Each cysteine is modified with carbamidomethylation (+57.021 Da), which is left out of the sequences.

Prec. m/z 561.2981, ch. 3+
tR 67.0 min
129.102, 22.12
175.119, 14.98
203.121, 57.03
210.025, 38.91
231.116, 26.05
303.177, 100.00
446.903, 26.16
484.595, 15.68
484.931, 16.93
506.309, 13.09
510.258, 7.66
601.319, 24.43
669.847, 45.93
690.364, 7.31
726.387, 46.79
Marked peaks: 175.119 is y1; 203.121 is a2; 231.116 is b2; 303.177 is y2; 446.903 is y11+++; 484.595 is y12+++; 484.931 is y12+++ 13C; 601.319 is y10++; 669.847 is y11++; 690.364 is b12++; 726.387 is y12++
Interpretation: MVLHVDRGDKLDQR
How sure: 90%
Modifications: none
Elemental formula: C70H120N24O22S
Calculated mass: 1680.8730 Da
Intensity explained: 82%
Bond coverage: 5 of 13
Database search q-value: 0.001
Protein: UvrABC system protein B (uvrB, Q88LF9)
Location: 156-169
Measured neutral mass: 1680.872 Da

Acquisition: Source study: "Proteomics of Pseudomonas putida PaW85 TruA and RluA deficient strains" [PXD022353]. Sample organism: Pseudomonas putida KT2440. The sample: strain: PaW85 (KT2440 isogenic); material: whole cells; genotype: wild type; medium: M9 glucose + casamino acids; time: mid-log phase. The sample was digested using trypsin. Tandem mass spectra were obtained on LTQ Orbitrap XL.